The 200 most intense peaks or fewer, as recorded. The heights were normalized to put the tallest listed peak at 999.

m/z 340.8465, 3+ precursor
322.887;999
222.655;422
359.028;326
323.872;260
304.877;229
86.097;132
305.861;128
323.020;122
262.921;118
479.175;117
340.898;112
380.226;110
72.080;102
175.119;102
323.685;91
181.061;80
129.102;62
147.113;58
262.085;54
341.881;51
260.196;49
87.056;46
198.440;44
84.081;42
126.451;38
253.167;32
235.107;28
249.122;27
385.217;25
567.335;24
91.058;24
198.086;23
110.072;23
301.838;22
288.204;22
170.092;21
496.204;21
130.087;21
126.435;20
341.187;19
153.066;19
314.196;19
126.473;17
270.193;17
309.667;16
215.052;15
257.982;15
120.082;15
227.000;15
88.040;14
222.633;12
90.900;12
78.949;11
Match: NM[Oxidation]ISDLRR - fairly confident, 85%; else another sequence or form - doubtful, 15%
Modified residues: oxidation on M2
Elemental formula: C40H73N15O14S
Calculated mass: 1019.5182 Da
Mass error: -0.5 ppm
Matched intensity: 23%
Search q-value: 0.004
From protein: Structural maintenance of chromosomes protein (SMACR_04013, A0A8S8ZMK8)
Protein positions: 536-543
Protein's organism: Sordaria macrospora
Neutral mass: 1019.518 Da
Order taken from the database: N1-M2, S4-D5, L6-R7
Annotation: 175.12 = y1, 222.66 = y3^2, 323.69 = y5^2, 380.23 = y6^2, 262.09 = b2, 314.20 = y2-NH3, 198.09 = b2-CH4SO, 87.06 = a1, 385.22 = int DLR, 86.10 = L/I immonium, 88.04 = D immonium

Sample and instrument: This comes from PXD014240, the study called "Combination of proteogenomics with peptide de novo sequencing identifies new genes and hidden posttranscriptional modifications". Organism: Sordaria macrospora. Experimental condition: strain: R19027 (wild type); genotype: wild type; genome: PRJNA391581; material: mycelium; time: 7 days; medium: BMM liquid medium; method: trypsin digestion, pH 8. Digested with trypsin.